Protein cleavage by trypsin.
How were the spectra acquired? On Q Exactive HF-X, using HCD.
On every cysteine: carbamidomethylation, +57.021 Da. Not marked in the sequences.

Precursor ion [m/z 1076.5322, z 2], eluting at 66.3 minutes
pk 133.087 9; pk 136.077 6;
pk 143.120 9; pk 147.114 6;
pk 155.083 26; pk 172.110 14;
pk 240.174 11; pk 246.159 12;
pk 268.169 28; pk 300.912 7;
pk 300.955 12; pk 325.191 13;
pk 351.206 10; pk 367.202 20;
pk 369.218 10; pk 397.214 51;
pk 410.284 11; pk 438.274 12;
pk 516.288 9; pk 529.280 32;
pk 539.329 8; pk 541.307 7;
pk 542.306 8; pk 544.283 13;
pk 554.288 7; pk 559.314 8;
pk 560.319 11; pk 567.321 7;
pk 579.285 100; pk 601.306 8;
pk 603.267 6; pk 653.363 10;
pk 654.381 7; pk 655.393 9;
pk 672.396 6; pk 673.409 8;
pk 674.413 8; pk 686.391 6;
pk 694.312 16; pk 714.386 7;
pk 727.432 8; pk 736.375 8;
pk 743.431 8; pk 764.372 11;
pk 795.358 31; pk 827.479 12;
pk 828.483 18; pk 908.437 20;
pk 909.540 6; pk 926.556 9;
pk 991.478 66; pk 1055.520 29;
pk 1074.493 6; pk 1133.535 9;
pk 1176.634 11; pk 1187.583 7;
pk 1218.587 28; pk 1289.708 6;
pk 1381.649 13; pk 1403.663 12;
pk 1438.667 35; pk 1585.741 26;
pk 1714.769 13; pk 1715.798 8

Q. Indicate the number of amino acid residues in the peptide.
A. It contains 19 residues.

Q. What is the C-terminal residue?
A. Lysine (K).

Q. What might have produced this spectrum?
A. GLPGLEFGYYFITDPDGYK 0.99

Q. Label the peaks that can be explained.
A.
- y1, 147.114
- y3, 367.202
- y5, 579.285
- y6, 694.312
- y7, 795.358
- y8, 908.437
- y9, 1055.520
- y10, 1218.587
- y11, 1381.649
- y12, 1438.667
- y13, 1585.741
- y14, 1714.769
- y17²⁺, 991.478
- b3, 268.169
- b4, 325.191
- b5, 438.274
- b6, 567.321
- b7, 714.386
- a2, 143.120
- a3, 240.174
- a5, 410.284
- a6, 539.329
- a7, 686.391
- internal PG, 155.083
- internal PGLE, 397.214
- internal PGLEF, 544.283
- internal PGLEFG, 601.306
- imm. Y, 136.077

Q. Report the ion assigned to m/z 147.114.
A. m/z 147.114 = y1; the last residue (K), charge 1+.

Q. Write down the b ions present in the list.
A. b3, b4, b5, b6 and b7.

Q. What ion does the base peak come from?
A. The ion y5 gives the peak at m/z 579.285; it corresponds to the last 5 residues (PDGYK), charge 1+.